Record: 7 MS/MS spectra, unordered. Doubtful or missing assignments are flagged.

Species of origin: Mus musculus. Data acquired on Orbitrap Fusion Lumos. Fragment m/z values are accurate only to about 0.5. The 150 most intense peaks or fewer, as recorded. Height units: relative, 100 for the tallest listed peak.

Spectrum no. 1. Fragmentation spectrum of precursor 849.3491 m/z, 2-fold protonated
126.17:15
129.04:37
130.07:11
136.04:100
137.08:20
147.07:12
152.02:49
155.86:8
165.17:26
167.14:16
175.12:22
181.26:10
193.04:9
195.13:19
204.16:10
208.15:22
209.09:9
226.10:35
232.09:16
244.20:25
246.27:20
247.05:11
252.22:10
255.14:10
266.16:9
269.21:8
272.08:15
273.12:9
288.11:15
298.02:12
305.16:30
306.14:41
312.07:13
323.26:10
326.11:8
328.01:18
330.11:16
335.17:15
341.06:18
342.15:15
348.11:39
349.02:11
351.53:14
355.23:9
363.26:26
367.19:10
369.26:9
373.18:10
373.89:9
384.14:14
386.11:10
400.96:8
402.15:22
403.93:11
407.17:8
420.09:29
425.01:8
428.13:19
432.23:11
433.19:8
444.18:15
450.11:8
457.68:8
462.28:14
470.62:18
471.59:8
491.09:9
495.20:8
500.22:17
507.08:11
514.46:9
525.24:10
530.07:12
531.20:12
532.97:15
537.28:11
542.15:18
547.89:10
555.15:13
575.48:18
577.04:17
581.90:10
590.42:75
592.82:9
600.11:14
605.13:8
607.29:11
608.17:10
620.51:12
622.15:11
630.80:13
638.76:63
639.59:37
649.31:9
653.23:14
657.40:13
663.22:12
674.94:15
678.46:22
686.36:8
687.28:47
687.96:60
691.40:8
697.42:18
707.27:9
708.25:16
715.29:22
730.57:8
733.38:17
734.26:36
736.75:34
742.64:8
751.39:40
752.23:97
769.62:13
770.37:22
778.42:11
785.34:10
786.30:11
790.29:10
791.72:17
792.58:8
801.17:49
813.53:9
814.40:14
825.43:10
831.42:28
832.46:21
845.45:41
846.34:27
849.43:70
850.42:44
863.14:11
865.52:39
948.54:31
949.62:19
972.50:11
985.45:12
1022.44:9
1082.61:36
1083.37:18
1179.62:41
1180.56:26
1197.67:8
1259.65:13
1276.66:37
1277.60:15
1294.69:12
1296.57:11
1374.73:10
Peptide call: KPPPPAS(+79.97)PGSSDSS(+79.97)AR
Confidence: 35%
Alternatives: KPPPPAS(+79.97)PGSSDS(+79.97)SAR (confidence 25%); KPPPPAS(+79.97)PGS(+79.97)SDSSAR (confidence 20%); KPPPPAS(+79.97)PGSS(+79.97)DSSAR (confidence 15%)
These differ only in where the modification sits.
Fragment assignments for the leading candidate: y1 (175.12), y2 (246.27), b2 (226.10), b3 (323.26), b4 (420.09), y7-H3PO4 (691.40), y9-H3PO4 (845.45), b2-H2O (208.15), b3-H2O (305.16), b3-NH3 (306.14), b7-H3PO4 (657.40), b11-H3PO4 (985.45), y4-H3PO4 or b4-H2O (402.15), y4 or b5-NH3 (500.22)

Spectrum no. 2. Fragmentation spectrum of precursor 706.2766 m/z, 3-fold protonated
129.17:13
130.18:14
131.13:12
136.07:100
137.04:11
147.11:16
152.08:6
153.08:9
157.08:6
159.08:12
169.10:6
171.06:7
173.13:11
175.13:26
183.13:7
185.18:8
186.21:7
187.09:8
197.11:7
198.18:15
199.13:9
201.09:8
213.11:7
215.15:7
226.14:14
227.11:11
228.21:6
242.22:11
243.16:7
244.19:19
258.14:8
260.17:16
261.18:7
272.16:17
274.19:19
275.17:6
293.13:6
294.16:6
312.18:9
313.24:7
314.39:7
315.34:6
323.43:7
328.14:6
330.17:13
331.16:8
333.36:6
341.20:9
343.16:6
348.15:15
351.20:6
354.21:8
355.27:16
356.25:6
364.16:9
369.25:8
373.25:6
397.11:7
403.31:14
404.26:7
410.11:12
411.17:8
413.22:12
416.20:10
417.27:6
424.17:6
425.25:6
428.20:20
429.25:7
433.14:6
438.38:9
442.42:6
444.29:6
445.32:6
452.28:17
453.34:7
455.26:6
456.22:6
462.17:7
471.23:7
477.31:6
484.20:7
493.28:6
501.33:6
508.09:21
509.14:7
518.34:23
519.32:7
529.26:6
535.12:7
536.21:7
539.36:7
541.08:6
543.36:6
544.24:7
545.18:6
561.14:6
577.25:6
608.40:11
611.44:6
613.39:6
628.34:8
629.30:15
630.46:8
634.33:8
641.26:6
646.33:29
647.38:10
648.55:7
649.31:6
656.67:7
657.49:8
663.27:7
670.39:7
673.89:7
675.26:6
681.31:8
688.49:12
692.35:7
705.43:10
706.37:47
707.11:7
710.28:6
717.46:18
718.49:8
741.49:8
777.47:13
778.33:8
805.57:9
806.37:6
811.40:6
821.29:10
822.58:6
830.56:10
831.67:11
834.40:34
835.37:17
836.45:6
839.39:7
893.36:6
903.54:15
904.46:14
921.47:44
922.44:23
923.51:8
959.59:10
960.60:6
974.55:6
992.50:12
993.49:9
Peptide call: SATLSS(+79.97)TES(+79.97)TASGMQDEVR
Confidence: 20%
Alternatives: SATLS(+79.97)STES(+79.97)TASGMQDEVR (confidence 15%); SATLSST(+79.97)ES(+79.97)TASGMQDEVR (confidence 10%); SATLSSTES(+79.97)T(+79.97)ASGMQDEVR (confidence 10%)
These differ only in where the modification sits.
Fragment assignments for the leading candidate: y1 (175.13), y2 (274.19), y3 (403.31), y4 (518.34), y5 (646.33), y6 (777.47), y7 (834.40), y8 (921.47), y9 (992.50), b2 (159.08), b3 (260.17), b4 (373.25), y5-H2O (628.34), y5-NH3 (629.30), b6-H3PO4 (529.26), b7-H2O (710.28), y4 13C (519.32), y5-NH3 13C (630.46), y5 13C (647.38), y6 13C (778.33), y7 13C (835.37), y9 13C (993.49)

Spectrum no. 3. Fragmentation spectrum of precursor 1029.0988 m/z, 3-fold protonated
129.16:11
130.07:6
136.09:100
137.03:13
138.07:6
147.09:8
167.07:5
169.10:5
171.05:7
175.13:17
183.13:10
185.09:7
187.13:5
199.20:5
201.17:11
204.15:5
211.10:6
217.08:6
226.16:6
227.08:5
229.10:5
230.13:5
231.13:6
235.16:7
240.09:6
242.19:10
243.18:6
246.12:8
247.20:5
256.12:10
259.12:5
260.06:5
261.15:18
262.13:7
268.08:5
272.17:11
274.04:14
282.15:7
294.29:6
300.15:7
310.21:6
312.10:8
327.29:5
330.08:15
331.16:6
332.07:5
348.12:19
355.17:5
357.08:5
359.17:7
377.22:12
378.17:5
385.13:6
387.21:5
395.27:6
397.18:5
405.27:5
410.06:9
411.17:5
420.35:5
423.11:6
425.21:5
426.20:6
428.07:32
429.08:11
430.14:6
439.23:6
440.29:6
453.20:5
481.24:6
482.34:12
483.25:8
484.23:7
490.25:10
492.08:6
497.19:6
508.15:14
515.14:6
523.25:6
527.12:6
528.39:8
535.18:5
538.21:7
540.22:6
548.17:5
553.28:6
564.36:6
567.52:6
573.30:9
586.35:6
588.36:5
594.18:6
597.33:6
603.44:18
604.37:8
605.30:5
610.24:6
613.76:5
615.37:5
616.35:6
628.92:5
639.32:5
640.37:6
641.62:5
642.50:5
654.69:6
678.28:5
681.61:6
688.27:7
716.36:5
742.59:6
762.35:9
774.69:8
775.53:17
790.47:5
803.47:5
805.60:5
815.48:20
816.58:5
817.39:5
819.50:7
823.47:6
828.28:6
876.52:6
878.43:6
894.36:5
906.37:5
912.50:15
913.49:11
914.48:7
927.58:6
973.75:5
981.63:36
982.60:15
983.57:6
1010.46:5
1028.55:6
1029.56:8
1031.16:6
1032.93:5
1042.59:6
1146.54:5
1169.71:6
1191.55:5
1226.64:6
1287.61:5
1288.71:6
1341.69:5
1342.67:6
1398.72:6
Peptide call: unidentified

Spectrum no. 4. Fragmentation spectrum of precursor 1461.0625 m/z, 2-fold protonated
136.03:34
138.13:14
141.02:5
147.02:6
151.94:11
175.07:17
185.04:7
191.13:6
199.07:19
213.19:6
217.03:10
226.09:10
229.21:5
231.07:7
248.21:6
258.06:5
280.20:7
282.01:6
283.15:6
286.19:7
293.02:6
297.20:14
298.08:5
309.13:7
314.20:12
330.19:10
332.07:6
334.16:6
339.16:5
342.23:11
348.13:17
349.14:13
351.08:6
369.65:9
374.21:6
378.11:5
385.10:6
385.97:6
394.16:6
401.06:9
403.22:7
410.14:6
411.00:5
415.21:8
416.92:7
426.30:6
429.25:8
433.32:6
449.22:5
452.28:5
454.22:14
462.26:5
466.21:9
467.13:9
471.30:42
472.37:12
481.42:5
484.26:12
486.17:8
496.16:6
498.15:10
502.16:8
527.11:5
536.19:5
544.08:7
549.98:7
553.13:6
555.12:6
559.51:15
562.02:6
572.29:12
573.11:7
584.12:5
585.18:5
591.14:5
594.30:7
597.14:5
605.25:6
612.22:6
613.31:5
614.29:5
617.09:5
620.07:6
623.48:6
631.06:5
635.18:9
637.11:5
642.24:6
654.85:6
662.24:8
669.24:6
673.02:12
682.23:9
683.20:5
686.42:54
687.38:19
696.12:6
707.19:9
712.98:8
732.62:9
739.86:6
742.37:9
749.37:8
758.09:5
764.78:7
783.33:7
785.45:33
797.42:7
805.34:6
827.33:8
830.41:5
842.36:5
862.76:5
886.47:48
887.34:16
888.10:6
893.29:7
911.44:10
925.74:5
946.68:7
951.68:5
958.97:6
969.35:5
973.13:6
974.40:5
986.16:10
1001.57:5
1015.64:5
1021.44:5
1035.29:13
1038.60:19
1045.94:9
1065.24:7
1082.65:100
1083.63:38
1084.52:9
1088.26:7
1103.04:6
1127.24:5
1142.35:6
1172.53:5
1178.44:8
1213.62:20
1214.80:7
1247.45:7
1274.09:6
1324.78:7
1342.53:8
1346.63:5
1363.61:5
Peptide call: DSET(+79.97)SSEDDSDSEDEMPVTVNTPQAR
Confidence: 25%
Alternatives: DSETSS(+79.97)EDDSDSEDEMPVTVNTPQAR (confidence 20%); DSETS(+79.97)SEDDSDSEDEMPVTVNTPQAR (confidence 15%); DS(+79.97)ETSSEDDSDSEDEMPVTVNTPQAR (confidence 15%)
These differ only in where the modification sits.
Fragment assignments for the leading candidate: y3 (374.21), y4 (471.30), y5 (572.29), y6 (686.42), y7 (785.45), y8 (886.47), y10 (1082.65), y11 (1213.62), b3 (332.07), y4-NH3 (454.22), b2-H2O (185.04), b3-H2O (314.20), b4-H3PO4 (415.21), b5-H3PO4 (502.16), b6-H2O (669.24), b10-H3PO4 (1035.29), a2 or y1 (175.07), y4 13C (472.37), y6 13C (687.38), y8 13C (887.34), y10 13C (1083.63), y11 13C (1214.80)

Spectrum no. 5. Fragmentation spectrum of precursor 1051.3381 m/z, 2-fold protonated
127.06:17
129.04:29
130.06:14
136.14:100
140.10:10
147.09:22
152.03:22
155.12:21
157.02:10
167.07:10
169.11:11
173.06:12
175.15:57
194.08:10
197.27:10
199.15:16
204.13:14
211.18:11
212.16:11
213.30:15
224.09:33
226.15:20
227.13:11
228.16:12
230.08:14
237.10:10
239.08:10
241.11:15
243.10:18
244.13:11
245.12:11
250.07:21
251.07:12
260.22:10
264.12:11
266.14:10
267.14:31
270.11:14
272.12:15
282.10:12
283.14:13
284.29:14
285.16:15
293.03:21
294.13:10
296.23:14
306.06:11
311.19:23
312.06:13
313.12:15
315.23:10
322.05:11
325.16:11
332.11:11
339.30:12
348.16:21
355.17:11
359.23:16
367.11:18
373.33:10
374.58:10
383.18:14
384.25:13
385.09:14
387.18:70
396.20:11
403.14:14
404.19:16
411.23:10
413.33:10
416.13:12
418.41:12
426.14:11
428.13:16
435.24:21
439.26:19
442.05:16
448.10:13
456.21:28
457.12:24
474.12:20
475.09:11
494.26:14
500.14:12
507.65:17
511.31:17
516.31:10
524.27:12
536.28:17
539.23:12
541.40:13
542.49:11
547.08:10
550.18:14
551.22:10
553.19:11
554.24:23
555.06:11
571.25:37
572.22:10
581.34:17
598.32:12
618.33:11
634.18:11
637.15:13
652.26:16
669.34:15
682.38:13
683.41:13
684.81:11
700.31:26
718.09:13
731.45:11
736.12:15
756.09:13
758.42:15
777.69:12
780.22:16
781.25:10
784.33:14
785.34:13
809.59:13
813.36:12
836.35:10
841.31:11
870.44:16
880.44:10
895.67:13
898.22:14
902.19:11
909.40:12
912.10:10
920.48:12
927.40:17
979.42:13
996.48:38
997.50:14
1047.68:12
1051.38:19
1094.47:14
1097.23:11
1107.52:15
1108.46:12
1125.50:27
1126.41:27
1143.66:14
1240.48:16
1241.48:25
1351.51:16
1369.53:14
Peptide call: GPS(+79.97)SQEDES(+79.97)GGLEDS(+79.97)PDR
Confidence: 45%
Alternatives: GPSS(+79.97)QEDES(+79.97)GGLEDS(+79.97)PDR (confidence 40%); GPS(+79.97)S(+79.97)QEDESGGLEDS(+79.97)PDR (confidence 10%)
These differ only in where the modification sits.
Fragment assignments for the leading candidate: y1 (175.15), y3 (387.18), y4 (554.24), y5 (669.34), b2 (155.12), b3 (322.05), y4-H3PO4 (456.21), y5-H3PO4 (571.25), y6-H3PO4 (700.31), y7-H3PO4 (813.36), y8-H3PO4 (870.44), y9-H3PO4 (927.40), y10-H3PO4 (1094.47), b3-H3PO4 (224.09), b4-H3PO4 (311.19), b5-H3PO4 (439.26), b9-H3PO4 (979.42), a2 (127.06), y4 13C (555.06), y5-H3PO4 13C (572.22)

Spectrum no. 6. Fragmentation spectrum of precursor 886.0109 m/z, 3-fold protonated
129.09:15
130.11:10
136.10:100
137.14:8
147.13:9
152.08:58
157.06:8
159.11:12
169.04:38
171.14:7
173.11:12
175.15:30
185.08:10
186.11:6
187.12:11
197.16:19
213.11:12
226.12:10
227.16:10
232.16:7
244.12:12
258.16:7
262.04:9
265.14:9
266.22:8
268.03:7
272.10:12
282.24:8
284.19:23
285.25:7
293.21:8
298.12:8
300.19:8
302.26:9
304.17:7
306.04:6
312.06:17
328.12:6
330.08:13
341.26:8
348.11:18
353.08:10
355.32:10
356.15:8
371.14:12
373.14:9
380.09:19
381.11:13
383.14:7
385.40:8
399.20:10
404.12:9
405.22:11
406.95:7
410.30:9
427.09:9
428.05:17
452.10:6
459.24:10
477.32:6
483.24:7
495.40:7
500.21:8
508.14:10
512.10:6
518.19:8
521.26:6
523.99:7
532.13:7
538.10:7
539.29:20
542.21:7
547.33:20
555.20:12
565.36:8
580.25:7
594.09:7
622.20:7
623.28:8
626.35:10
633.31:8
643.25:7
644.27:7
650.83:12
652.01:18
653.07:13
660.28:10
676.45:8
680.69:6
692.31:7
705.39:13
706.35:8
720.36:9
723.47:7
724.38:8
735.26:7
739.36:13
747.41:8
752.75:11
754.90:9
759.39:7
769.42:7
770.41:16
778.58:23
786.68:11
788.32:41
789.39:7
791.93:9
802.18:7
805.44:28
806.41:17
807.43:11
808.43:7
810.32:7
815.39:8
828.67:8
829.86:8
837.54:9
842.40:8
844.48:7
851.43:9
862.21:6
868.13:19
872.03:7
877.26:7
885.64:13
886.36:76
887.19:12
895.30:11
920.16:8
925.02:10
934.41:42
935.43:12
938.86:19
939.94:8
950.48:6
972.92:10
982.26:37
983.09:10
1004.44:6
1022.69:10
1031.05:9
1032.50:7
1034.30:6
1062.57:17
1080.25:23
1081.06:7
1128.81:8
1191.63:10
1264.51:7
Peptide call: VSDPVSSS(+79.97)ESS(+79.97)DQEKEEEAATER
Confidence: 25%
Alternatives: VSDPVSSSES(+79.97)S(+79.97)DQEKEEEAATER (confidence 20%); VSDPVSSS(+79.97)ES(+79.97)SDQEKEEEAATER (confidence 15%); VSDPVSS(+79.97)SESS(+79.97)DQEKEEEAATER (confidence 10%)
These differ only in where the modification sits.
Fragment assignments for the leading candidate: y1 (175.15), y2 (304.17), y3 (405.22), y5 (547.33), y6 (676.45), y7 (805.44), y8 (934.41), y9 (1062.57), y10 (1191.63), b2 (187.12), b3 (302.26), b4 (399.20), y4-NH3 (459.24), y18-H3PO4²⁺ (1031.05), b2-H2O (169.04), b3-H2O (284.19), b9-H2O (950.48), b13-H2O²⁺ (724.38), a2 (159.11), y11²⁺ or b12-H2O²⁺ (660.28), y7 13C (806.41), y8 13C (935.43)

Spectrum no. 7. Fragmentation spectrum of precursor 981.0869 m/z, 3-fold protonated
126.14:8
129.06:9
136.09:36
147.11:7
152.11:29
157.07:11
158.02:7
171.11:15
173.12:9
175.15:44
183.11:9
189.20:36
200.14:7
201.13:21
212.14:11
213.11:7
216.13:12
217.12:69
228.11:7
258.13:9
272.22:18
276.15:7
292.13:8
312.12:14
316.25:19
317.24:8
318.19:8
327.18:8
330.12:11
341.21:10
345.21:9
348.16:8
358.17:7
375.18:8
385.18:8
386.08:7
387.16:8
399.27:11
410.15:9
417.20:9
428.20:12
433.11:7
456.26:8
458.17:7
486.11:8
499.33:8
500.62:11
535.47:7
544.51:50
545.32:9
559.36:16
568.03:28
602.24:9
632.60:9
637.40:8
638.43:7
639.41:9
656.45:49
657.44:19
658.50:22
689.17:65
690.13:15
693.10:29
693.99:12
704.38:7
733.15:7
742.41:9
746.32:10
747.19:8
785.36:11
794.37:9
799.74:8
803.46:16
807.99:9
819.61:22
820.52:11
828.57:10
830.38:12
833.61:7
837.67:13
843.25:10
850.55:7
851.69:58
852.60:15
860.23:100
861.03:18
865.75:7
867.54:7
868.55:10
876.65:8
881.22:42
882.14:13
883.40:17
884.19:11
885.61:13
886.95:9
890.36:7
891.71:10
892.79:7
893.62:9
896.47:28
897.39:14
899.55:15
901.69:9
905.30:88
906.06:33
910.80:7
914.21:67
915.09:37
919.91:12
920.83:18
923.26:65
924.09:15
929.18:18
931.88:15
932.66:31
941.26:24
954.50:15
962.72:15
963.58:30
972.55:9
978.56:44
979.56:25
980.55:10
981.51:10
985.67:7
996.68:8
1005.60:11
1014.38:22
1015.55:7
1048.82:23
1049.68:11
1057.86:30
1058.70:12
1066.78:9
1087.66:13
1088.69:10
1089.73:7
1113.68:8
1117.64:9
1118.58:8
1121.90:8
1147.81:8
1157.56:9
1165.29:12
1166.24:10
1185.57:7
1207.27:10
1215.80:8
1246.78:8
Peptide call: SEVTS(+79.97)QSGLSNSSDS(+79.97)LDSSTRPPSVTR
Confidence: 25%
Alternatives: SEVTSQS(+79.97)GLSNSSDS(+79.97)LDSSTRPPSVTR (confidence 15%); SEVTSQSGLS(+79.97)NSSDS(+79.97)LDSSTRPPSVTR (confidence 10%); SEVTS(+79.97)QSGLSNSS(+79.97)DSLDSSTRPPSVTR (confidence 5%)
These differ only in where the modification sits.
Fragment assignments for the leading candidate: y1 (175.15), y2 (276.15), y3 (375.18), y5 (559.36), y6 (656.45), y10 (1087.66), y10²⁺ (544.51), y14²⁺ (799.74), y15²⁺ (843.25), b2 (217.12), b3 (316.25), b4 (417.20), y3-NH3 (358.17), y11-NH3 (1185.57), b5-H3PO4 (486.11), a2 (189.20), y12²⁺ or y18³⁺ (658.50), y6 13C (657.44), y10 13C (1088.69)